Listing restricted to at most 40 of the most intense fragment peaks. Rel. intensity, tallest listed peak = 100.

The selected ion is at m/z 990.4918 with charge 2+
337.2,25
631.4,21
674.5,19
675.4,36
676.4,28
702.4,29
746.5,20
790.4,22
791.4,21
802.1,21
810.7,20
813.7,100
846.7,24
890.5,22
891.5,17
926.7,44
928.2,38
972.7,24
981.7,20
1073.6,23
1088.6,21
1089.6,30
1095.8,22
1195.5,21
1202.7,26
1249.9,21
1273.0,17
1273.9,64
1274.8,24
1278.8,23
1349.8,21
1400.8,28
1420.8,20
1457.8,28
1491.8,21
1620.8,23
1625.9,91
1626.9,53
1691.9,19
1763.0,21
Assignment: KPEPAGPTEEEIAAAEAAAK
Estimated confidence: confident
Other candidates: none
PTMs: none; Calculated monoisotopic mass: 1978.9848 Da; Intensity explained: 63%; Taxon: Chlamydomonas reinhardtii; Neutral mass: 1978.969 Da; Residues whose order the peaks leave open: P2-E3, P4-A5, P7-T8, E10-I12, A19-K20
Explained peaks:
337.2,25 = b3-18
631.4,21 = y7
674.5,19 = unassigned
675.4,36 = b13^2
676.4,28 = unassigned
702.4,29 = y8
746.5,20 = b15^2
790.4,22 = unassigned
791.4,21 = unassigned
802.1,21 = unassigned
810.7,20 = unassigned
813.7,100 = y17^2
846.7,24 = b17^2
890.5,22 = b9-17
891.5,17 = unassigned
926.7,44 = y19^2
928.2,38 = unassigned
972.7,24 = unassigned
981.7,20 = p-18^2
1073.6,23 = y11
1088.6,21 = unassigned
1089.6,30 = unassigned
1095.8,22 = unassigned
1195.5,21 = unassigned
1202.7,26 = y12
1249.9,21 = unassigned
1273.0,17 = unassigned
1273.9,64 = unassigned
1274.8,24 = unassigned
1278.8,23 = b12
1349.8,21 = b13
1400.8,28 = y14
1420.8,20 = b14
1457.8,28 = y15
1491.8,21 = b15
1620.8,23 = b16
1625.9,91 = y17
1626.9,53 = y17+i
1691.9,19 = b17
1763.0,21 = b18

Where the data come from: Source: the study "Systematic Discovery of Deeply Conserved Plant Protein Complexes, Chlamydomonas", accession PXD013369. The sample was sourced from Chlamydomonas reinhardtii. Recorded for this sample: run type: fraction series; strain: UTEX 2337 (cell wall-less); material: whole cells; extract: nuclear extract (CelLytic PN kit); method: size exclusion fractionation (BioSep-SEC-s4000), Orbitrap Fusion; fraction: 34. Cleaved with trypsin. Fragment tolerance: 0.5 m/z.